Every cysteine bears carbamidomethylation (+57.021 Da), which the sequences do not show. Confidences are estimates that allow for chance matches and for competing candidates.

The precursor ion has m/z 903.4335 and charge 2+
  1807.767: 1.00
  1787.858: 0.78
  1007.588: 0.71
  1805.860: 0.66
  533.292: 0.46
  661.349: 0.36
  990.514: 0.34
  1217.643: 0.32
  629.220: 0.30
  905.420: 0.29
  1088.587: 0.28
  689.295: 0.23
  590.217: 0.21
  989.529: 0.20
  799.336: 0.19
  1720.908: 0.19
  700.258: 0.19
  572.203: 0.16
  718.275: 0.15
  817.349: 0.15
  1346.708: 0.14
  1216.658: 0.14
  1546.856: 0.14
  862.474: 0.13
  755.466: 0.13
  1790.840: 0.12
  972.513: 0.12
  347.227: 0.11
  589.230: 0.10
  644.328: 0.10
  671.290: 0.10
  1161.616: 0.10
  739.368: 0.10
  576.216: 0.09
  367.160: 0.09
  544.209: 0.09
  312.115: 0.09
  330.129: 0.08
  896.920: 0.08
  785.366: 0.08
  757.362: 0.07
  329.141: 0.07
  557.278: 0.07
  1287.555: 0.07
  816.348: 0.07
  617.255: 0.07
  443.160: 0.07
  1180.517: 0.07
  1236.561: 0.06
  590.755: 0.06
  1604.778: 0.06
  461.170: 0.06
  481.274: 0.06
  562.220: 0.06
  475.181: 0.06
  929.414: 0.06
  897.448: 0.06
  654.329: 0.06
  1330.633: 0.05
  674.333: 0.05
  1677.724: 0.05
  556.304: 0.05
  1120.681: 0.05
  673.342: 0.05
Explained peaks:
mz,ion
347.227,y3
533.292,y5
661.349,y6
989.529,y9
1088.587,y10
1216.658,y12
673.342,y13++
330.129,b3
461.170,b4
590.217,b5
718.275,b7
817.349,b8
644.328,y6-NH3
972.513,y9-NH3
312.115,b3-H2O
443.160,b4-H2O
572.203,b5-H2O
629.220,b6-H2O
700.258,b7-H2O
799.336,b8-H2O
562.220,a5
1805.860,precursor
Best match: Q[Deamidated]AEMEGAVQSIQGELSK, confident
Monoisotopic mass: 1804.8513 Da
Backbone bonds with an ion: 8 of 16
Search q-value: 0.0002
Protein: Caveolae-associated protein 1 (CAVIN1, Q6NZI2)

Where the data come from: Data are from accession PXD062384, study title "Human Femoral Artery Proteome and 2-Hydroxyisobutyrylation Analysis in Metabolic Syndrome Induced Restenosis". The sample material stems from Homo sapiens. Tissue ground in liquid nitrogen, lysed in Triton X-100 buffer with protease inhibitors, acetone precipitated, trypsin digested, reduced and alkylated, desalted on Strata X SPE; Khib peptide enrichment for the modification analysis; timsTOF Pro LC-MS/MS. For digestion, trypsin was used. Analysis was carried out on timsTOF Pro. Peaks come from MaxQuant's processed lists, in which most multiply charged fragments are given as 1+.